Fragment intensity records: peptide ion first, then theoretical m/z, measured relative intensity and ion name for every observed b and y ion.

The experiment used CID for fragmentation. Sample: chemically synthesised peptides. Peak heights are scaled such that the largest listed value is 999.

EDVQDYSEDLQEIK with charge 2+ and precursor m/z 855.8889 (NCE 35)
- '245.077','10' b_2
- '260.197','29' y_2
- '344.145','31' b_3
- '389.239','74' y_3
- '472.204','34' b_4
- '481.245','7' y_8(2+)
- '517.298','136' y_4
- '562.777','3' y_9(2+)
- '587.231','72' b_5
- '620.291','1' y_10(2+)
- '630.382','105' y_5
- '684.320','105' y_11(2+)
- '733.854','144' y_12(2+)
- '745.409','236' y_6
- '750.294','205' b_6
- '791.368','23' y_13(2+)
- '837.326','195' b_7
- '874.452','238' y_7
- '961.484','999' y_8
- '966.369','49' b_8
- '1081.396','48' b_9
- '1124.547','401' y_9
- '1194.480','79' b_10
- '1239.574','561' y_10
- '1322.538','112' b_11
- '1367.633','159' y_11
- '1451.581','69' b_12
- '1466.701','12' y_12
- '1564.665','182' b_13

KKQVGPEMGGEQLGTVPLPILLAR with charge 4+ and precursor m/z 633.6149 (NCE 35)
- '180.124','1' y_3(2+)
- '213.471','2' b_6(3+)
- '236.666','2' y_4(2+)
- '246.156','15' y_2
- '257.197','1' b_2
- '271.176','1' b_5(2+)
- '293.208','1' y_5(2+)
- '300.165','1' b_8(3+)
- '319.173','2' b_9(3+)
- '319.703','2' b_6(2+)
- '338.180','3' b_10(3+)
- '341.734','337' y_6(2+)
- '359.240','64' y_3
- '381.194','1' b_11(3+)
- '384.224','4' b_7(2+)
- '385.256','6' b_3
- '398.276','4' y_7(2+)
- '423.880','7' b_12(3+)
- '446.803','181' y_8(2+)
- '449.744','4' b_8(2+)
- '461.575','15' b_13(3+)
- '472.324','135' y_4
- '478.255','3' b_9(2+)
- '480.582','13' b_14(3+)
- '484.324','5' b_4
- '496.337','30' y_9(2+)
- '514.264','98' b_15(3+)
- '541.346','999' b_5
- '547.287','141' b_16(3+)
- '571.287','11' b_11(2+)
- '575.371','17' y_11(2+)
- '579.638','272' b_17(3+)
- '585.408','55' y_5
- '617.333','126' b_18(3+)
- '635.316','1' b_12(2+)
- '638.398','3' b_6
- '649.684','57' b_19(3+)
- '682.461','404' y_6
- '687.378','29' b_20(3+)
- '691.858','35' b_13(2+)
- '695.943','4' y_13(2+)
- '720.369','60' b_14(2+)
- '725.073','142' b_21(3+)
- '760.464','11' y_14(2+)
- '762.768','135' b_22(3+)
- '767.441','8' b_7
- '770.893','274' b_15(2+)
- '786.447','21' b_23(3+)
- '788.975','2' y_15(2+)
- '795.545','23' y_7
- '801.786','25' y_23(3+)
- '817.485','8' y_16(2+)
- '820.427','679' b_16(2+)
- '868.954','9' b_17(2+)
- '892.598','608' y_8
- '898.482','5' b_8
- '925.496','599' b_18(2+)
- '947.527','1' y_18(2+)
- '955.503','1' b_9
- '974.022','3' b_19(2+)
- '991.666','7' y_9
- '1012.524','1' b_10
- '1024.564','3' y_20(2+)
- '1030.564','49' b_20(2+)
- '1087.106','10' b_21(2+)
- '1092.714','6' y_10
- '1138.128','4' y_22(2+)
- '1141.567','1' b_11
- '1143.648','1' b_22(2+)
- '1149.735','2' y_11
- '1202.175','1' y_23(2+)
- '1390.878','1' y_13

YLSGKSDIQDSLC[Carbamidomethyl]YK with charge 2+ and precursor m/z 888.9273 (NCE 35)
- '277.155','27' b_2
- '310.176','66' y_2
- '364.187','29' b_3
- '376.185','2' b_7(2+)
- '421.208','14' b_4
- '432.727','1' b_8(2+)
- '457.208','10' y_7(2+)
- '470.207','172' y_3
- '513.750','5' y_8(2+)
- '549.303','88' b_5
- '554.269','5' b_10(2+)
- '571.263','8' y_9(2+)
- '583.291','68' y_4
- '597.786','11' b_11(2+)
- '636.335','75' b_6
- '654.328','16' b_12(2+)
- '670.323','532' y_5
- '678.827','60' y_11(2+)
- '707.338','120' y_12(2+)
- '734.343','30' b_13(2+)
- '750.854','999' y_13(2+)
- '751.362','999' b_7
- '785.350','218' y_6
- '807.396','133' y_14(2+)
- '815.875','23' b_14(2+)
- '864.446','170' b_8
- '913.408','210' y_7
- '992.505','75' b_9
- '1026.492','313' y_8
- '1107.532','321' b_10
- '1141.519','232' y_9
- '1194.564','36' b_11
- '1228.551','767' y_10
- '1307.648','94' b_12
- '1356.646','54' y_11
- '1413.668','55' y_12
- '1467.678','73' b_13
- '1500.700','123' y_13
- '1613.784','7' y_14
- '1630.742','32' b_14

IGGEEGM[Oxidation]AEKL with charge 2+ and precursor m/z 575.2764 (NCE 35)
- '171.113','47' b_2
- '228.134','45' b_3
- '260.197','297' y_2
- '304.160','1' y_5(2+)
- '357.177','111' b_4
- '389.239','107' y_3
- '397.192','12' y_7(2+)
- '460.277','188' y_4
- '461.713','19' y_8(2+)
- '486.219','135' b_5
- '490.224','167' y_9(2+)
- '509.729','144' b_10(2+)
- '518.734','235' y_10(2+)
- '543.241','999' b_6
- '607.312','35' y_5
- '664.333','371' y_6
- '690.276','89' b_7
- '761.313','108' b_8
- '793.376','345' y_7
- '890.356','640' b_9
- '922.419','48' y_8
- '979.440','259' y_9
- '1018.451','90' b_10
- '1036.462','347' y_10

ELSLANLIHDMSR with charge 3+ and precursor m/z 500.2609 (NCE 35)
- '175.119','32' y_1
- '197.099','31' y_3(2+)
- '243.134','60' b_2
- '254.613','12' y_4(2+)
- '262.151','18' y_2
- '323.142','133' y_5(2+)
- '330.166','15' b_3
- '379.684','232' y_6(2+)
- '393.191','17' y_3
- '436.226','267' y_7(2+)
- '443.250','63' b_4
- '493.248','389' y_8(2+)
- '496.282','3' b_9(2+)
- '508.218','18' y_4
- '514.287','14' b_5
- '528.766','999' y_9(2+)
- '553.796','8' b_10(2+)
- '585.308','138' y_10(2+)
- '619.316','278' b_11(2+)
- '628.824','440' y_11(2+)
- '645.277','22' y_5
- '662.832','14' b_12(2+)
- '685.366','29' y_12(2+)
- '741.414','7' b_7
- '758.361','13' y_6
- '854.498','6' b_8
- '871.445','9' y_7
- '985.488','1' y_8
- '1256.642','1' y_11

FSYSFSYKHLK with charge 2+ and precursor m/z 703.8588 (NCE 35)
- '235.108','96' b_2
- '260.197','139' y_2
- '388.227','18' y_6(2+)
- '397.256','419' y_3
- '398.171','73' b_3
- '461.761','52' y_7(2+)
- '485.203','87' b_4
- '505.277','224' y_8(2+)
- '505.735','224' b_8(2+)
- '525.351','142' y_4
- '574.264','116' b_9(2+)
- '586.809','999' y_9(2+)
- '630.325','999' y_10(2+)
- '630.806','999' b_10(2+)
- '632.271','53' b_5
- '688.414','300' y_5
- '719.304','19' b_6
- '775.446','616' y_6
- '882.367','56' b_7
- '922.515','498' y_7
- '1009.547','582' y_8
- '1010.462','290' b_8
- '1147.521','34' b_9
- '1172.610','166' y_9
- '1259.642','45' y_10
- '1260.605','395' b_10

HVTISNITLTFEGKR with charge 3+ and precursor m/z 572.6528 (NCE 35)
- '169.595','3' b_3(2+)
- '175.119','22' y_1
- '226.137','3' b_4(2+)
- '237.135','146' b_2
- '245.143','4' y_4(2+)
- '269.653','3' b_5(2+)
- '303.214','8' y_2
- '318.677','22' y_5(2+)
- '338.182','15' b_3
- '360.235','85' y_3
- '369.201','58' y_6(2+)
- '383.216','22' b_7(2+)
- '425.743','75' y_7(2+)
- '433.740','81' b_8(2+)
- '451.266','24' b_4
- '476.267','87' y_8(2+)
- '489.278','91' y_4
- '490.282','35' b_9(2+)
- '532.809','26' y_9(2+)
- '538.298','22' b_5
- '540.806','85' b_10(2+)
- '589.830','18' y_10(2+)
- '614.340','3' b_11(2+)
- '633.346','81' y_11(2+)
- '636.346','159' y_5
- '652.341','131' b_6
- '678.862','4' b_12(2+)
- '689.888','68' y_12(2+)
- '707.372','16' b_13(2+)
- '737.394','299' y_6
- '740.412','999' y_13(2+)
- '765.425','85' b_7
- '771.420','11' b_14(2+)
- '789.946','226' y_14(2+)
- '850.478','145' y_7
- '866.473','45' b_8
- '951.526','129' y_8
- '979.557','18' b_9
- '1064.610','11' y_9
- '1080.605','8' b_10
- '1178.653','4' y_10
- '1227.673','1' b_11
- '1265.685','10' y_11
- '1356.716','2' b_12
- '1413.737','1' b_13

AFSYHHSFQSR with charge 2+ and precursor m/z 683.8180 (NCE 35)
- '219.113','24' b_2
- '262.151','62' y_2
- '372.167','26' b_6(2+)
- '381.188','30' y_6(2+)
- '390.210','42' y_3
- '449.718','221' y_7(2+)
- '469.208','30' b_4
- '537.278','164' y_4
- '553.246','140' b_9(2+)
- '574.765','748' y_9(2+)
- '606.267','427' b_5
- '624.310','695' y_5
- '648.299','999' y_10(2+)
- '743.326','643' b_6
- '761.369','852' y_6
- '830.358','162' b_7
- '898.428','351' y_7
- '977.426','38' b_8
- '1061.491','67' y_8
- '1105.485','87' b_9
- '1148.523','112' y_9
- '1192.517','174' b_10

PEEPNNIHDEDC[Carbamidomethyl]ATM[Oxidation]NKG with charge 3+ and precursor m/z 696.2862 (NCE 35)
- '204.134','4' y_2
- '227.103','117' b_2
- '318.177','22' y_3
- '319.152','5' y_6(2+)
- '356.145','206' b_3
- '399.168','7' y_7(2+)
- '453.198','6' b_4
- '456.681','4' y_8(2+)
- '465.213','29' y_4
- '466.217','89' b_8(2+)
- '521.202','5' y_9(2+)
- '523.731','67' b_9(2+)
- '566.260','68' y_5
- '567.241','50' b_5
- '588.252','64' b_10(2+)
- '637.297','68' y_6
- '645.765','140' b_11(2+)
- '647.245','243' y_11(2+)
- '681.284','57' b_6
- '725.781','38' b_12(2+)
- '760.809','30' y_13(2+)
- '761.299','57' b_13(2+)
- '794.368','126' b_7
- '797.328','156' y_7
- '811.823','33' b_14(2+)
- '817.830','28' y_14(2+)
- '866.357','999' y_15(2+)
- '885.341','60' b_15(2+)
- '912.355','90' y_8
- '930.878','426' y_16(2+)
- '931.427','426' b_8
- '942.362','78' b_16(2+)
- '995.399','159' y_17(2+)
- '1006.410','1' b_17(2+)
- '1041.398','84' y_9
- '1046.454','32' b_9
- '1156.425','112' y_10
- '1175.496','9' b_10
- '1290.523','10' b_11
- '1293.483','47' y_11
- '1406.568','4' y_12
- '1450.554','1' b_12
- '1520.610','1' y_13
- '1521.591','3' b_13
- '1622.639','1' b_14

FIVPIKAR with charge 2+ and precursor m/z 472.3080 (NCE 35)
- '175.119','38' y_1
- '244.171','29' y_4(2+)
- '246.156','58' y_2
- '261.160','455' b_2
- '292.698','204' y_5(2+)
- '342.232','371' y_6(2+)
- '349.734','5' b_6(2+)
- '360.228','126' b_3
- '374.251','46' y_3
- '385.252','22' b_7(2+)
- '398.774','22' y_7(2+)
- '457.281','26' b_4
- '487.335','49' y_4
- '570.365','13' b_5
- '584.388','999' y_5
- '683.456','269' y_6
- '698.460','52' b_6
- '769.497','22' b_7
- '796.540','45' y_7

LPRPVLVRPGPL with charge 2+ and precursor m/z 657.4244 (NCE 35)
- '211.144','10' b_2
- '229.155','109' y_2
- '286.176','30' y_3
- '319.703','2' y_6(2+)
- '367.245','138' b_3
- '376.245','2' y_7(2+)
- '383.229','124' y_4
- '388.263','7' b_7(2+)
- '464.298','7' b_4
- '466.314','213' b_8(2+)
- '474.305','25' y_9(2+)
- '514.840','11' b_9(2+)
- '539.330','40' y_5
- '543.351','151' b_10(2+)
- '552.356','342' y_10(2+)
- '563.366','29' b_5
- '591.877','150' b_11(2+)
- '600.882','684' y_11(2+)
- '638.398','69' y_6
- '676.450','46' b_6
- '751.482','67' y_7
- '775.519','88' b_7
- '850.551','32' y_8
- '931.620','50' b_8
- '947.604','999' y_9
- '1028.673','1' b_9
- '1085.694','4' b_10
- '1103.705','4' y_10
- '1182.747','6' b_11
- '1200.758','2' y_11

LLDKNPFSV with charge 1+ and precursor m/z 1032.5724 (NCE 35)
- '342.202','42' b_3
- '352.187','8' y_3
- '449.239','70' y_4
- '470.297','135' b_4
- '563.282','146' y_5
- '584.340','999' b_5
- '681.393','34' b_6
- '691.377','129' y_6
- '806.404','147' y_7
- '828.461','252' b_7
- '915.493','667' b_8
- '919.488','16' y_8

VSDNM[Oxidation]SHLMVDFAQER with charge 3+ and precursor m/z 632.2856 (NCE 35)
- '187.108','23' b_2
- '252.132','10' y_4(2+)
- '302.135','10' b_3
- '304.162','25' y_2
- '325.666','9' y_5(2+)
- '383.180','25' y_6(2+)
- '394.156','30' b_7(2+)
- '416.178','20' b_4
- '432.220','86' y_3
- '450.698','34' b_8(2+)
- '498.234','38' y_8(2+)
- '503.257','176' y_4
- '516.218','183' b_9(2+)
- '554.776','43' y_9(2+)
- '563.213','40' b_5
- '565.752','165' b_10(2+)
- '623.266','394' b_11(2+)
- '623.306','394' y_10(2+)
- '650.245','210' b_6
- '650.326','210' y_5
- '666.822','58' y_11(2+)
- '696.800','140' b_12(2+)
- '732.318','29' b_13(2+)
- '740.340','66' y_12(2+)
- '765.353','246' y_6
- '787.304','33' b_7
- '797.361','174' y_13(2+)
- '854.875','999' y_14(2+)
- '860.869','27' b_15(2+)
- '864.421','181' y_7
- '898.391','800' y_15(2+)
- '900.388','34' b_8
- '995.461','32' y_8
- '1031.428','47' b_9
- '1108.546','8' y_9
- '1130.497','8' b_10
- '1245.524','10' b_11
- '1245.604','10' y_10

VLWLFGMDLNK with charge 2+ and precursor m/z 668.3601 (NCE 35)
- '213.160','62' b_2
- '261.156','52' y_2
- '310.657','2' y_5(2+)
- '339.168','3' y_6(2+)
- '374.240','53' y_3
- '399.239','357' b_3
- '469.244','1' y_8(2+)
- '489.267','173' y_4
- '512.323','326' b_4
- '562.284','611' y_9(2+)
- '618.826','43' y_10(2+)
- '620.307','117' y_5
- '659.392','486' b_5
- '677.329','650' y_6
- '716.413','90' b_6
- '824.397','999' y_7
- '847.453','164' b_7
- '937.481','386' y_8
- '962.480','58' b_8
- '1075.564','98' b_9
- '1123.560','524' y_9
- '1189.607','72' b_10
- '1236.645','9' y_10